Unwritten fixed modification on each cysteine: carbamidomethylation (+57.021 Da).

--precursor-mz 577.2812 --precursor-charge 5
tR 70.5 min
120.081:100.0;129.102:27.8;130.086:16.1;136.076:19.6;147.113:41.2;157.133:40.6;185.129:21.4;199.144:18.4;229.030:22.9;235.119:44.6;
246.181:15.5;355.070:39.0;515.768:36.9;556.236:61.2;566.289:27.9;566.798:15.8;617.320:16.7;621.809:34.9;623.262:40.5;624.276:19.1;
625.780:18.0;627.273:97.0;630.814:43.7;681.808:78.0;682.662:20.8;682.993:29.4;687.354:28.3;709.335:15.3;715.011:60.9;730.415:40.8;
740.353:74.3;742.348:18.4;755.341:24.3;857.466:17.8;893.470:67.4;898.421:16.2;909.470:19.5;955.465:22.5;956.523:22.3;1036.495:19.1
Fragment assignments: 147.113 is y1, 246.181 is y2, 617.320 is y5, 730.415 is y6, 893.470 is y7, 515.768 is y8 2+, 566.289 is y9 2+, 630.814 is y10 2+, 687.354 is y11 2+, 898.421 is y14 2+, 682.662 is y16 3+, 715.011 is y17 3+, 185.129 is b2, 740.353 is b7, 681.808 is b12 2+, 755.341 is b13 2+, 129.102 is y1-H2O, 130.086 is y1-NH3, 621.809 is y10-H2O 2+, 157.133 is a2, 235.119 is int PH, 623.262 is int PHLCD, 120.081 is Imm-F, 136.076 is Imm-Y, 682.993 is y16 3+ isotope
Potential peptides: {"LATDKND[Dehydrated]PHLCDFIETHYLNEQVK": "very low", "LATD[Dehydrated]KNDPHLCDFIETHYLNEQVK": "very low", "LAT[Dehydrated]DKNDPHLCDFIETHYLNEQVK": "very low"}
The fragments leave the site open.
Species: Homo sapiens | Observed mass: 2881.370 Da

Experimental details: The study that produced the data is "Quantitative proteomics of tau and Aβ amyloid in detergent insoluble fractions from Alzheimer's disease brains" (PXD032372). The sample derives from Homo sapiens. Sample conditions: material: frontal cortex; clinical group: Alzheimer's disease. The protease used was trypsin. Precursors were fragmented using HCD; instrument: Orbitrap Eclipse.